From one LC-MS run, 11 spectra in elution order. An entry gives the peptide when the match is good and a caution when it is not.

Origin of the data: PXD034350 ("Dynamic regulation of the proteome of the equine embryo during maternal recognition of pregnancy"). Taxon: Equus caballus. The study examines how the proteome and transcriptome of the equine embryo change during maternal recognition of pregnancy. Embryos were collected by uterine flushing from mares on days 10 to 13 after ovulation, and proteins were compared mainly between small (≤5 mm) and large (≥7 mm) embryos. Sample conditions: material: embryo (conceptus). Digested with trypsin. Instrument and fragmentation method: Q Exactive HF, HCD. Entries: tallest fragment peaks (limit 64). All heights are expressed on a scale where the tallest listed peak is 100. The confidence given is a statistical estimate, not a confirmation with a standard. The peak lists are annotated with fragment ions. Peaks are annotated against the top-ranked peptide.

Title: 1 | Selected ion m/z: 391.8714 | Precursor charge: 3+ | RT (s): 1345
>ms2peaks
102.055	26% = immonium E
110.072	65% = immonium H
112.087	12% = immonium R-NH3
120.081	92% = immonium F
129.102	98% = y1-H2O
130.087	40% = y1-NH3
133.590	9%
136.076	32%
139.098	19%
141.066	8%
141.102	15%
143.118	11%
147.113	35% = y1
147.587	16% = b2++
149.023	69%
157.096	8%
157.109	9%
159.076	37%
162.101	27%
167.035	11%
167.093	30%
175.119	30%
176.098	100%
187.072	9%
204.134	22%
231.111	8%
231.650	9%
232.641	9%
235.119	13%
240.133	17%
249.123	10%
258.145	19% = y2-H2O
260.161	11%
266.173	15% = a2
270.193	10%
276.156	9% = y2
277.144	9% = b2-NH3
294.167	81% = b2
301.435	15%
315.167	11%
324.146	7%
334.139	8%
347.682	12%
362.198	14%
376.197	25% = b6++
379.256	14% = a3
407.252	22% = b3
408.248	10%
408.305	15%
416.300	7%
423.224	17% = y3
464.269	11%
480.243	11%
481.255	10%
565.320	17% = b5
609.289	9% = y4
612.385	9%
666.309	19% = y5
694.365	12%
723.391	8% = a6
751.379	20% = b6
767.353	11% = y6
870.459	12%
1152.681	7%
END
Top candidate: RHLTGE[Carbamidomethyl]FEK - more likely than not, 70%

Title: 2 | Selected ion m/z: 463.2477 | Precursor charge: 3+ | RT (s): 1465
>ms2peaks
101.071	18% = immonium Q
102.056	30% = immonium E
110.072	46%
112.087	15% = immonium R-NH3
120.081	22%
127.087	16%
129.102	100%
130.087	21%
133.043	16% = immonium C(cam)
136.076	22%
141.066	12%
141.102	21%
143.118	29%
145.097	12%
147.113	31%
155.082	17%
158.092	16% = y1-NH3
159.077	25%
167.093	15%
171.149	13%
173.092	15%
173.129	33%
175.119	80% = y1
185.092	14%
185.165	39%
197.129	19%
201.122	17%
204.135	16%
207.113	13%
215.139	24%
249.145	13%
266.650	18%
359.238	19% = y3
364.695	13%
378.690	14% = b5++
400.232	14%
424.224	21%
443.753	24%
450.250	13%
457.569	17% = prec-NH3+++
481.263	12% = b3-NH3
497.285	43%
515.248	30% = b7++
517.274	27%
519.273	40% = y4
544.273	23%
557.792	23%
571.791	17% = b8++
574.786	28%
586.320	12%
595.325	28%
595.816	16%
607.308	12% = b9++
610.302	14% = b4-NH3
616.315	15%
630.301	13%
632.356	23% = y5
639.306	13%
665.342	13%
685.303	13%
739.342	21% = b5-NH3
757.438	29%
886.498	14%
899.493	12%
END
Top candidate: [Carbamidomethyl]-RRQEELC[Carbamidomethyl]LAR - about even, 60%

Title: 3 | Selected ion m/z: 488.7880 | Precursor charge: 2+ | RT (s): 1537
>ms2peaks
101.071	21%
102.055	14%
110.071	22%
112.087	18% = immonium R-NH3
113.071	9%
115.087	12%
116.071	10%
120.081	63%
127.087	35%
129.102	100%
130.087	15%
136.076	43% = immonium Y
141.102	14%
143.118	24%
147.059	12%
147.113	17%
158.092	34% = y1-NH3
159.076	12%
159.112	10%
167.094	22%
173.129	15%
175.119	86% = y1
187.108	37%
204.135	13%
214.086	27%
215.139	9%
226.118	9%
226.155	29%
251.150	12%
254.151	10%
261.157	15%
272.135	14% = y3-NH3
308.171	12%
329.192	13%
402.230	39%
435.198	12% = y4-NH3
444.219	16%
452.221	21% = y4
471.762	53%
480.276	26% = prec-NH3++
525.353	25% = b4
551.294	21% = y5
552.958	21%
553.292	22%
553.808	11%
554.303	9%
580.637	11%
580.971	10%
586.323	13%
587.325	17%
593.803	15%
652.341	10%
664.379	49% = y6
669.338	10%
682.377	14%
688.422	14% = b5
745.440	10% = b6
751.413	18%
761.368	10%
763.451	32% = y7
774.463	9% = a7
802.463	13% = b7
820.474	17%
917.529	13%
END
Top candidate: [Carbamidomethyl]-RVLVYGGR - more likely than not, 65%

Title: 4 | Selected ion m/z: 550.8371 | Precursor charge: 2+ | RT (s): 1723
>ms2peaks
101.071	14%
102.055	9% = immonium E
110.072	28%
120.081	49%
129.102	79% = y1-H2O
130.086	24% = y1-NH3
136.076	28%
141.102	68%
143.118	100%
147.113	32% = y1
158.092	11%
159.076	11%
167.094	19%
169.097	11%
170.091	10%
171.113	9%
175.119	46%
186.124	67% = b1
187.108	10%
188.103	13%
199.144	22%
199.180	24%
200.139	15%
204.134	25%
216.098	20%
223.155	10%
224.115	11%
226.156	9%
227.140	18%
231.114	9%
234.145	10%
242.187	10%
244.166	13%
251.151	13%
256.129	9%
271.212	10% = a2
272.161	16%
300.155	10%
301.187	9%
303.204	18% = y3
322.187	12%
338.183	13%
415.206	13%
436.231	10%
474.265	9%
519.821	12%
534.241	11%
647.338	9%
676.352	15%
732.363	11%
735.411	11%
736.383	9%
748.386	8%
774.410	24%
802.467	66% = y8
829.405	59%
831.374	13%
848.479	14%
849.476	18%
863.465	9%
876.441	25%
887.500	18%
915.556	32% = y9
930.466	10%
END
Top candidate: [Carbamidomethyl]-KIGLETVGVK - less likely, 20%; K[Carbamidomethyl]IGLETVGVK - less likely, 20%

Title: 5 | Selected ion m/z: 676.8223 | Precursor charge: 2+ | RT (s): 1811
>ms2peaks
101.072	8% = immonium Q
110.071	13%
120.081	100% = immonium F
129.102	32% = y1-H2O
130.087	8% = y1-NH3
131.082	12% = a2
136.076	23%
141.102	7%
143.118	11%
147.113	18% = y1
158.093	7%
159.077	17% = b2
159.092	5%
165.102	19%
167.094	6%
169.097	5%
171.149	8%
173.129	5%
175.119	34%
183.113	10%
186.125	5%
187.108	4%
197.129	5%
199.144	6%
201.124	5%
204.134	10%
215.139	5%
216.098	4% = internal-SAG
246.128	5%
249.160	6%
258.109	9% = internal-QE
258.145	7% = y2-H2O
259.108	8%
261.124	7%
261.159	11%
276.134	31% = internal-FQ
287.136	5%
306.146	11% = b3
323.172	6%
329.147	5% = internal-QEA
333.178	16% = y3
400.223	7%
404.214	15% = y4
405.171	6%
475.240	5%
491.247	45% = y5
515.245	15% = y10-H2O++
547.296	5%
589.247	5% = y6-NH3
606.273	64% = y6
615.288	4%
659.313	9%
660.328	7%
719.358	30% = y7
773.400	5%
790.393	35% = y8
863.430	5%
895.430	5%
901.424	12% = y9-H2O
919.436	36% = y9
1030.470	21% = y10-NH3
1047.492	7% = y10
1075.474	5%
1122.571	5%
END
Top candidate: SAFQEALN[Deamidated]SAGEK - almost certain, 99%
Calculated monoisotopic mass: 1351.6256 Da

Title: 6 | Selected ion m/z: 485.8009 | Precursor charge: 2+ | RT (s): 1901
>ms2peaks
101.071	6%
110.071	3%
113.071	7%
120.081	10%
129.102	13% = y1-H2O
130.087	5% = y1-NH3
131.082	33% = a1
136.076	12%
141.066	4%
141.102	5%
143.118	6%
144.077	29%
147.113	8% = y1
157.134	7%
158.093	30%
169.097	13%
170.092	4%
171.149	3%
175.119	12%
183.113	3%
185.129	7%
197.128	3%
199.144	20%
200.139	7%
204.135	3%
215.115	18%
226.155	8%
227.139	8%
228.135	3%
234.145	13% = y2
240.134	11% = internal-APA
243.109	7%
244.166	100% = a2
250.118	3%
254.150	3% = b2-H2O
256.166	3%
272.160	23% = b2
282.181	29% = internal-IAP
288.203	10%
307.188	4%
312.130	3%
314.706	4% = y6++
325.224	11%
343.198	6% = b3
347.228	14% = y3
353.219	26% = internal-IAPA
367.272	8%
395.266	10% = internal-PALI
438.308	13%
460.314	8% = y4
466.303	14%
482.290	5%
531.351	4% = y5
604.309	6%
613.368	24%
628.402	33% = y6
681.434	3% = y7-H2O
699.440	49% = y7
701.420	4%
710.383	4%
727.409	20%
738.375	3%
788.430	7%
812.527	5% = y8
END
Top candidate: [Carbamidomethyl]-TIAPALISK - more likely than not, 75%

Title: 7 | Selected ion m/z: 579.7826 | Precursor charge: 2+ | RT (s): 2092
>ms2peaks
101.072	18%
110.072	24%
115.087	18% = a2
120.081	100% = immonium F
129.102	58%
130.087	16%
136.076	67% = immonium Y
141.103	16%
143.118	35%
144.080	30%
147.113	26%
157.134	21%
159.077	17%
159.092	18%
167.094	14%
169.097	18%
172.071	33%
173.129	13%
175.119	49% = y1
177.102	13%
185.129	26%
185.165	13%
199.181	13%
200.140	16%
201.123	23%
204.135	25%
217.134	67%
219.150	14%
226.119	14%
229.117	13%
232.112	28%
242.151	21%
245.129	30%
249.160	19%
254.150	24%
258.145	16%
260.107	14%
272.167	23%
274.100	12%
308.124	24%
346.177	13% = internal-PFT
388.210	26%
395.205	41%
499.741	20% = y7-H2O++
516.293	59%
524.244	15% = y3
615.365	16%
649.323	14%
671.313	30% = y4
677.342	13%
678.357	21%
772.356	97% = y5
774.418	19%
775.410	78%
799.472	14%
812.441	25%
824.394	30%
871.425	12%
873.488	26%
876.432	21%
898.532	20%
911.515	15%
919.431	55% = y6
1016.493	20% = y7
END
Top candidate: AAPFTFE[Carbamidomethyl]YR - about even, 40%

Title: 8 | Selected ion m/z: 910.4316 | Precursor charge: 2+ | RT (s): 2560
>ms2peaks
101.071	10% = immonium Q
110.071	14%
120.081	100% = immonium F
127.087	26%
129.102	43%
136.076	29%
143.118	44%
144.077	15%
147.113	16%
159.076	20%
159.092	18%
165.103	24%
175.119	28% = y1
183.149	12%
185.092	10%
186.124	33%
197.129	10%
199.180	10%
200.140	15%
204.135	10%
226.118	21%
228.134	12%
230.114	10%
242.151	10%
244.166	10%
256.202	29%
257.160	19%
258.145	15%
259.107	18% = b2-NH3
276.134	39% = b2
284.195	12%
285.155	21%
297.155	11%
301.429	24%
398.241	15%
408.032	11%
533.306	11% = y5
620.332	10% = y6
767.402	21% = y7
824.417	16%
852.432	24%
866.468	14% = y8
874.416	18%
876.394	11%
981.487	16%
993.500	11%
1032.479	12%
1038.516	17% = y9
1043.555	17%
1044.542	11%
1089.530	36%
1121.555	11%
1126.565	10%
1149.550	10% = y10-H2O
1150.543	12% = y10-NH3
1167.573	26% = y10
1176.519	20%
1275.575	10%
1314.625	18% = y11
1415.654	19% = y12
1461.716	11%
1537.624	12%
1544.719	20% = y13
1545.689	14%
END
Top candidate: FQETFED[Carbamidomethyl]VFSASSLR - about even, 55%; FQETFE[Carbamidomethyl]DVFSASSLR - less likely, 20%

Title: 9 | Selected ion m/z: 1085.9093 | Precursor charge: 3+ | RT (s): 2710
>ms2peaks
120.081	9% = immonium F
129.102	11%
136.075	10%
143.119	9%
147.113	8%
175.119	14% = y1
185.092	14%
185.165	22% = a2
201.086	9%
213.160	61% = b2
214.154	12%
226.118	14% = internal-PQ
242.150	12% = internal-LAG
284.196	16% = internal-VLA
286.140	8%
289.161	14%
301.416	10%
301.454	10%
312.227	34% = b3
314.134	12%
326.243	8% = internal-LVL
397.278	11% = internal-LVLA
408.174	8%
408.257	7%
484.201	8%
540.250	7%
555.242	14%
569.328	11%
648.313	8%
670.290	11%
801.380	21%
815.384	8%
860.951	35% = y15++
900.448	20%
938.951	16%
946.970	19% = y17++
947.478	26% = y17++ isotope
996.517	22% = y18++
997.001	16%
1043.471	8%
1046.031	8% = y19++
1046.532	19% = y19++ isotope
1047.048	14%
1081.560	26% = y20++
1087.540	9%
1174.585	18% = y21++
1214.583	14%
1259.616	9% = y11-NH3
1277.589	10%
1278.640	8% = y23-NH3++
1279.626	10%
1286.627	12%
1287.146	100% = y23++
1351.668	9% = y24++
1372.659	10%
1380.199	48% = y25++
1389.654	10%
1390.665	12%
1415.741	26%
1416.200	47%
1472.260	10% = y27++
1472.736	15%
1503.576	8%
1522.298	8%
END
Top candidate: VLVLAGEPQWAVVGDTFPVGC[Carbamidomethyl]RPQASVVFR with an M+1 precursor - highly likely, 90%
Calculated monoisotopic mass: 3253.7070 Da

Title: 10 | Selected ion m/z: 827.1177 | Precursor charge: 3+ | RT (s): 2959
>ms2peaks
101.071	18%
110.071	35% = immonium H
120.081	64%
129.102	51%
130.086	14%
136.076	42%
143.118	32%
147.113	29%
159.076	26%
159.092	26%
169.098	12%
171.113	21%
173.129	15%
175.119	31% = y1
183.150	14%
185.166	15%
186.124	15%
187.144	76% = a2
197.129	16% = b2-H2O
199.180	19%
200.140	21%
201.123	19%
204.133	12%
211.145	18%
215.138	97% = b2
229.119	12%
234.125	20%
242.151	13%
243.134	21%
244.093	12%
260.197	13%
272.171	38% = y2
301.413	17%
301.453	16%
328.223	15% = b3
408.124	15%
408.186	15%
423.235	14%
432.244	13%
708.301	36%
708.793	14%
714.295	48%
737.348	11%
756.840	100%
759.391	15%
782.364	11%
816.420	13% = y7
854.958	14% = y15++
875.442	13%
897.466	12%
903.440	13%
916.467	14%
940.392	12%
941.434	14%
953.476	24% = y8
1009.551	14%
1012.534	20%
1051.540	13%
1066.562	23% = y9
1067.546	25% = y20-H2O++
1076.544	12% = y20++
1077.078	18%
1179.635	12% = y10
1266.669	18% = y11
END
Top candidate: TLLEGSGLESILSIIHSSLAE[Carbamidomethyl]PR - less likely, 20%; TLLEGSGLESILSIIH[Carbamidomethyl]SSLAEPR - less likely, 20%

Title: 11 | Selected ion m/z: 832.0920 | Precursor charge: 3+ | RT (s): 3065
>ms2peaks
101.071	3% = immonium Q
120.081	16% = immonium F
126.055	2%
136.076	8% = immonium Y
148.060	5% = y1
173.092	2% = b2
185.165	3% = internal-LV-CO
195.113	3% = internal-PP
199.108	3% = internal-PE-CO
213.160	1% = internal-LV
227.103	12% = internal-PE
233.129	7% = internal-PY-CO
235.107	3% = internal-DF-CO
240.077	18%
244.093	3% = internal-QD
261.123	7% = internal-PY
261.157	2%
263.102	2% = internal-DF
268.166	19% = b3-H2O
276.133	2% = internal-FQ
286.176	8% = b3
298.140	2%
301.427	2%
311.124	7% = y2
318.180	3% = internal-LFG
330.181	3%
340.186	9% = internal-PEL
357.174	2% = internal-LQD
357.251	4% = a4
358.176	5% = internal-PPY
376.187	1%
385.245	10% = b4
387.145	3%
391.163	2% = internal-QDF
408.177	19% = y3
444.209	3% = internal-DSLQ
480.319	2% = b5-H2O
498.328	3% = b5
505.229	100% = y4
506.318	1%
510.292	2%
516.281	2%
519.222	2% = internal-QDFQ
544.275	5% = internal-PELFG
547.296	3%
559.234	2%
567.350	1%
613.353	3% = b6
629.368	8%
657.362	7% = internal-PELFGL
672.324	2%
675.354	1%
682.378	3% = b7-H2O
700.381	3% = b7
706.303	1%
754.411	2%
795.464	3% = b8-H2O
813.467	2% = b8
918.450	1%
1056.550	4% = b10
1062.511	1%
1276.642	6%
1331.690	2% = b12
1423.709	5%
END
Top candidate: ATLVLDSLQDFQPELFGLPPYE with an M+2 precursor - almost certain, 99%
Calculated monoisotopic mass: 2491.2523 Da